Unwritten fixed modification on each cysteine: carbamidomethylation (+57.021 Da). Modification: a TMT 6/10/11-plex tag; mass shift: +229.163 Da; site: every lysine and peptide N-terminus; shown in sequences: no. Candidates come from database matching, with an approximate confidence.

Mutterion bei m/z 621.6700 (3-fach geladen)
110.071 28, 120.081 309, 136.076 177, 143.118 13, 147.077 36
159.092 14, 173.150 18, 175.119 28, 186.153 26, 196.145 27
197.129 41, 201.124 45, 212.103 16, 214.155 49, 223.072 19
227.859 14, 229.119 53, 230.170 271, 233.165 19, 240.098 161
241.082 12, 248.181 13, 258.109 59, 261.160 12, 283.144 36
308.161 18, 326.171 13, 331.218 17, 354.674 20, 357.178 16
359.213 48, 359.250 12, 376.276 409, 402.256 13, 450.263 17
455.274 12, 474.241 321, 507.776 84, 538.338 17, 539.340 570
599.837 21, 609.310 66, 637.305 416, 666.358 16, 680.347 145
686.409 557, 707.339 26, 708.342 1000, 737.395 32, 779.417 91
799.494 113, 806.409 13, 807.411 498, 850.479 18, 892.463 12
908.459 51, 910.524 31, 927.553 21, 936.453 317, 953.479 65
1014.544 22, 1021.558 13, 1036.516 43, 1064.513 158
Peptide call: EDYAVEQIFYK
Probability correct: 99%
PTMs: only the fixed ones; Elemental formula: C82[13C]8H133N15[15N]2O25; Error: +0.8 ppm; Backbone bonds with an ion: 10 of 10; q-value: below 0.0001; Observed mass: 1861.988 Da; Residues the ladder does not order: none
Annotation:
* 120.08 = imm(F)
* 136.08 = imm(Y)
* 201.12 = internal VE-CO
* 229.12 = internal VE
* 230.17 = cleaved tag
* 233.17 = internal IF-CO
* 240.10 = internal EQ-H2O
* 258.11 = internal EQ
* 261.16 = internal IF
* 331.22 = a1
* 357.18 = internal VEQ
* 359.21 = b1
* 359.25 = y1-NH3
* 376.28 = y1
* 474.24 = b2
* 539.34 = y2
* 609.31 = a3
* 637.31 = b3
* 680.35 = a4
* 686.41 = y3
* 708.34 = b4
* 779.42 = a5
* 799.49 = y4
* 807.41 = b5
* 908.46 = a6
* 910.52 = y5-NH3
* 927.55 = y5
* 936.45 = b6
* 1036.52 = a7
* 1064.51 = b7

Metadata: The sample is from Drosophila melanogaster. Recorded for this sample: extract: iPOND streptavidin pull-down of EdU-labelled nascent chromatin; multiplexed conditions: EdU pulse and thymidine chase replicates. Cleaved with trypsin. The peptide ions were fragmented by HCD.